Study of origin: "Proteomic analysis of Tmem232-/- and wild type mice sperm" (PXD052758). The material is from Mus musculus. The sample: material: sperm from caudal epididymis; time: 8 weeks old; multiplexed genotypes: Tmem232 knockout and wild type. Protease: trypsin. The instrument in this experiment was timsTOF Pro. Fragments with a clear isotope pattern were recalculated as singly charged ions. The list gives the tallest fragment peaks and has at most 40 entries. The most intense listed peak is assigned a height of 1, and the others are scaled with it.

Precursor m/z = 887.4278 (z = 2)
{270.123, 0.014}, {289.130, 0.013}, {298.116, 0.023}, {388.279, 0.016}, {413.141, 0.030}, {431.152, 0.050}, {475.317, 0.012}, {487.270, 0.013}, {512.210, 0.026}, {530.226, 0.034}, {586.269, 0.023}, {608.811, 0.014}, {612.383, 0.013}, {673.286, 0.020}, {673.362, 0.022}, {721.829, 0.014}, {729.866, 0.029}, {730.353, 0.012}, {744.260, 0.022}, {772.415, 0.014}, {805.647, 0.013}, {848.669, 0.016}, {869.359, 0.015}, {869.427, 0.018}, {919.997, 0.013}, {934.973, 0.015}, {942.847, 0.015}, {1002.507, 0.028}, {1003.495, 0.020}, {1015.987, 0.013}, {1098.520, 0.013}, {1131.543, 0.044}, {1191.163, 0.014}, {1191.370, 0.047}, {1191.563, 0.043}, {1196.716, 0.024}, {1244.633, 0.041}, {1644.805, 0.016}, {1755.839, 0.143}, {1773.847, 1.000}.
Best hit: EWDVLETEC[Carbamidomethyl]HSLKK [0.99]
Mods: carbamidomethylation on C9; Elemental formula: C77H120N20O26S; Mass error: +0.4 ppm; Share of listed intensity explained: 69%; Bond coverage: 9 of 13; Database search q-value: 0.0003
What each peak is: 298.116: b2-H2O, 413.141: b3-H2O, 431.152: b3, 475.317: y4, 512.210: b4-H2O, 530.226: b4, 612.383: y5, 729.866: y12 2+, 772.415: y6, 1002.507: y8, 1131.543: y9, 1244.633: y10, 1644.805: y13, 1773.847: parent